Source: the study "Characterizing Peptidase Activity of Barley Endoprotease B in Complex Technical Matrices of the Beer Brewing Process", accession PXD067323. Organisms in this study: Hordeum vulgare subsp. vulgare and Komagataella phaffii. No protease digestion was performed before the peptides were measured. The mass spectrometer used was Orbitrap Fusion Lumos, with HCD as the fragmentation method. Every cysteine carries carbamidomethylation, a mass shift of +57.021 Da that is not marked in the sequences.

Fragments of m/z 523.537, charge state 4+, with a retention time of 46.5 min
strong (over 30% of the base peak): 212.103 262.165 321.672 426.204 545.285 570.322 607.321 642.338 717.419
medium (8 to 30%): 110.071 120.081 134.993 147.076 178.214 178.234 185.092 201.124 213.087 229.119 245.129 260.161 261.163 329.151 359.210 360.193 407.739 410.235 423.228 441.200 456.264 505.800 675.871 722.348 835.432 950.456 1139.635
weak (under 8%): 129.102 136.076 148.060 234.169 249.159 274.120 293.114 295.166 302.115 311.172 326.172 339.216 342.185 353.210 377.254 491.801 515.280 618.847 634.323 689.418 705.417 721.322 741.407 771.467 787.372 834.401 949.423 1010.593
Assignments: 545.285 [y4] | 642.338 [y5 +P] | 321.672 [y5²⁺] | 741.407 [y6 +V] | 717.419 [b6] | 359.210 [b6²⁺] | 407.739 [b7²⁺ +P] | 456.264 [b8²⁺ +P] | 1010.593 [b9 +V] | 505.800 [b9²⁺] | 1139.635 [b10 +E] | 570.322 [b10²⁺] | 618.847 [b11²⁺ +P] | 675.871 [b12²⁺ +N] | 689.418 [a6] | 185.092 [int PS] | 201.124 [int VE-CO] | 212.103 [int PN] | 229.119 [int VE] | 311.172 [int PNV] | 326.172 [int PVE] | 423.228 [int PPVE] | 634.323 [int PPVEPN] | 110.071 [immonium H]
Proposed sequence: HNRPVLPPVEPNVPPSRW
ID confidence: near certain
Modified residues: none
Chemical formula: C96H147N29O24
Calculated monoisotopic mass: 2090.1174 Da
Explained intensity: 50%
Bonds covered: 9 of 17